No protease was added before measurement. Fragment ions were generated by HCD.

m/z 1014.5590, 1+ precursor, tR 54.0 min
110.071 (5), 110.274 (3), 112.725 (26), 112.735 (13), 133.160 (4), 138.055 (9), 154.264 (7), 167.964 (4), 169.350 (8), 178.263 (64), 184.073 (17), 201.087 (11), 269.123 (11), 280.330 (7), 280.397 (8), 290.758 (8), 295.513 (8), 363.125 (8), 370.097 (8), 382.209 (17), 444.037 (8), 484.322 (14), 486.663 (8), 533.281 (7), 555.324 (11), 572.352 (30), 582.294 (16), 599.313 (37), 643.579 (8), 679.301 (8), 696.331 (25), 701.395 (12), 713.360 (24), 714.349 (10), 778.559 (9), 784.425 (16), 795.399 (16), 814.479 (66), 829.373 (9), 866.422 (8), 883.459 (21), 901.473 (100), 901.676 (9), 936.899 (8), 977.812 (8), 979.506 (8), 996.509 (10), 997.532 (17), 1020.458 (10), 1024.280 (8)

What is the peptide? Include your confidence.
  AELERNVAL (near certain)

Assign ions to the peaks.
[(201.087, "b2"), (555.324, "y5-NH3"), (572.352, "y5"), (582.294, "b5-NH3"), (599.313, "b5"), (696.331, "b6-NH3"), (701.395, "y6"), (713.360, "b6"), (795.399, "b7-NH3"), (814.479, "y7"), (883.459, "b8"), (997.532, "precursor-NH3")]

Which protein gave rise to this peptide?
Pericentrin (PCNT, O95613), residues 1836 to 1844.

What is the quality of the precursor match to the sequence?
Using the theoretical m/z of 1014.5578, one obtains an error of +1.1 ppm.

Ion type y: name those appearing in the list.
y5, y6 and y7.